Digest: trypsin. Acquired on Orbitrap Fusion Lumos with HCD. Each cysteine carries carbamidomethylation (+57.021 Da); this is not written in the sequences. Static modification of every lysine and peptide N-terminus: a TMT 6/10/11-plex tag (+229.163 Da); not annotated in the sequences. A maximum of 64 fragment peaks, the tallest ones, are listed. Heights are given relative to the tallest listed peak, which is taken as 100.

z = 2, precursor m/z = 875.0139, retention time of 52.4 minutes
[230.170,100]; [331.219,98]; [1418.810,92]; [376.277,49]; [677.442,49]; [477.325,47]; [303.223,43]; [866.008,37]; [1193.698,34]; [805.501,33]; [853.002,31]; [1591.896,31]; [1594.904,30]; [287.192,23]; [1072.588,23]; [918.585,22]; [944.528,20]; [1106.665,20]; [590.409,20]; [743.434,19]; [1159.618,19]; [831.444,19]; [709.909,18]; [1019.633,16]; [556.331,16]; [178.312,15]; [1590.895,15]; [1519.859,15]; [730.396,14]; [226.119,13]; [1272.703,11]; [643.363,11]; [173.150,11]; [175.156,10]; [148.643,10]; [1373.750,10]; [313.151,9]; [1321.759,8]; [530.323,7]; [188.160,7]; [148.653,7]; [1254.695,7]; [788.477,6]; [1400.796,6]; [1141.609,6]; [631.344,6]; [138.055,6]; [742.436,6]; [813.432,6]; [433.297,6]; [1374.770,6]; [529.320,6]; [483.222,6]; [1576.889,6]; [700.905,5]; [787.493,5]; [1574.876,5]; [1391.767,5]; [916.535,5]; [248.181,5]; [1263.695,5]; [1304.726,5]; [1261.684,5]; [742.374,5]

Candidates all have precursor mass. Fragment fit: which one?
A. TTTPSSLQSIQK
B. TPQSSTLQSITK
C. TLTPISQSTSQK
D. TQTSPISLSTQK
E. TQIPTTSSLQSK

Option B: TPQSSTLQSITK. Matching the b and y ions to the spectrum gives 5 for A, 22 for B, 5 for C, 7 for D and 5 for E.

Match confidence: 99%
Labelled peaks: y1 = 376.277 | y2 = 477.325 | y3 = 590.409 | y4 = 677.442 | y5 = 805.501 | y6 = 918.585 | y7 = 1019.633 | y8 = 1106.665 | y9 = 1193.698 | y10 = 1321.759 | y11 = 1418.810 | y11++ = 709.909 | b1 = 331.219 | b3 = 556.331 | b4 = 643.363 | b5 = 730.396 | b6 = 831.444 | b7 = 944.528 | b8 = 1072.588 | b9 = 1159.618 | b10 = 1272.703 | b11 = 1373.750 | y5-H2O = 787.493 | y5-NH3 = 788.477 | y10-NH3 = 1304.726 | y11-H2O = 1400.796 | y11-H2O++ = 700.905 | b6-H2O = 813.432 | b9-H2O = 1141.609 | b10-H2O = 1254.695 | a1 = 303.223 | a7 = 916.535 | precursor-H2O++ = 866.008 | internal-PQ = 226.119 | internal-PQS = 313.151 | whole tag = 230.170